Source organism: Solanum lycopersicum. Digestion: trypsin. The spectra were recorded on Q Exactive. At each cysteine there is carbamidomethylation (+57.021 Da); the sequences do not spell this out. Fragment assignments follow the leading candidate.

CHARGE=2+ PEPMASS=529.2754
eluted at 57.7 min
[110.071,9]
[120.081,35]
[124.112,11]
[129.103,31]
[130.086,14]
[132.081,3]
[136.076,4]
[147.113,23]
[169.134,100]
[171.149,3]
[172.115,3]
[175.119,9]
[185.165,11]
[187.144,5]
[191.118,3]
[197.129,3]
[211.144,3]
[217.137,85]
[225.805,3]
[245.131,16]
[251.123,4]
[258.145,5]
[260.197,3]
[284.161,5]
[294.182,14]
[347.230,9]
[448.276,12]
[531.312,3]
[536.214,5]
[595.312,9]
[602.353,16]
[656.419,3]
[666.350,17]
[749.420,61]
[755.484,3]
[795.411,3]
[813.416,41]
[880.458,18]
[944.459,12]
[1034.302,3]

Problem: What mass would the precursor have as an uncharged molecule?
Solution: The m/z less the proton mass (1.00728), all multiplied by 2, is 1056.536 Da.

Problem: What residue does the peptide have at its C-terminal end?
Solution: Lysine, i.e. K.

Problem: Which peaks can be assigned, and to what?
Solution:
| m/z | ion |
|---|---|
| 120.081 | immonium F |
| 129.103 | y1-H2O |
| 130.086 | y1-NH3 |
| 147.113 | y1 |
| 217.137 | a2 |
| 245.131 | b2 |
| 260.197 | y2 |
| 347.230 | y3 |
| 448.276 | y4 |
| 531.312 | y5-CH4SO |
| 595.312 | y5 |
| 602.353 | y6-CH4SO |
| 666.350 | y6 |
| 749.420 | y7-CH4SO |
| 795.411 | y7-H2O |
| 813.416 | y7 |
| 880.458 | y8-CH4SO |
| 944.459 | y8 |

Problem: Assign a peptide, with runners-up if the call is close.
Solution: {"IMFAM[Oxidation]TSIK": 0.99}

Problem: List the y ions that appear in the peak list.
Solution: y1, y2, y3, y4, y5, y6, y7 and y8.

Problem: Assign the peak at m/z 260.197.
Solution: m/z 260.197 is labelled y2, which refers to the last 2 residues (IK), charge 1+.

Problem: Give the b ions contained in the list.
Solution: b2.